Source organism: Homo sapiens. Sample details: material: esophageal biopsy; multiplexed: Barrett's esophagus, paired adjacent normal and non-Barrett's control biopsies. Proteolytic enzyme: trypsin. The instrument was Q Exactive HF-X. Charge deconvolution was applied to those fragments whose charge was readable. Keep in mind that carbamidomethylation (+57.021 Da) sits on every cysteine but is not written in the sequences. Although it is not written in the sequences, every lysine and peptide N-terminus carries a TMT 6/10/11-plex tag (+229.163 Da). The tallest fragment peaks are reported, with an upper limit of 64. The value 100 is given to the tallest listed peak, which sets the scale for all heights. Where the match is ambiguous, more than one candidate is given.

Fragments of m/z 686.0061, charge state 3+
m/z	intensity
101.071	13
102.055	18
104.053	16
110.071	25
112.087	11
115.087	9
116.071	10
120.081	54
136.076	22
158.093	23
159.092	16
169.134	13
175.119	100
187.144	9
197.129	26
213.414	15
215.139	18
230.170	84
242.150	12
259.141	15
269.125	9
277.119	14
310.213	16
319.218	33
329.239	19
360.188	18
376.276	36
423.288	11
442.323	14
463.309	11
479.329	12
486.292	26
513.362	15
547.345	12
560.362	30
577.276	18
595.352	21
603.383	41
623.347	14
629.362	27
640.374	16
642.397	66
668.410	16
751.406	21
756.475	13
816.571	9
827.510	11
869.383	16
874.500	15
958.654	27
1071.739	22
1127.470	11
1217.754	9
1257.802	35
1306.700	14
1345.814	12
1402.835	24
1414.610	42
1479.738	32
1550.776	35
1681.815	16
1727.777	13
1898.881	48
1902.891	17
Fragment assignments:
175.119	y1
577.276	y5
869.383	y7
1127.470	y9
1414.610	y11
1727.777	y14
329.239	b1
442.323	b2
513.362	b3
642.397	b4
1479.738	b10
1550.776	b11
1681.815	b12
158.093	y1-NH3
102.055	imm E
104.053	imm M
112.087	imm R-NH3
136.076	imm Y
230.170	tag ion
Call: VLAEMREQ(deam)YEAMAER
P(correct): 0.98
Mods: deamidation on Q8 | Monoisotopic mass: 2054.9968 Da | Share of listed intensity explained: 39% | Bond coverage: 10 of 14 | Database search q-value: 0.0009 | Organism: Homo sapiens | Precursor neutral mass: 2054.996 Da | Stretches of unproven order: M5-R6, E7-Q8, Y9-E10, A13-E14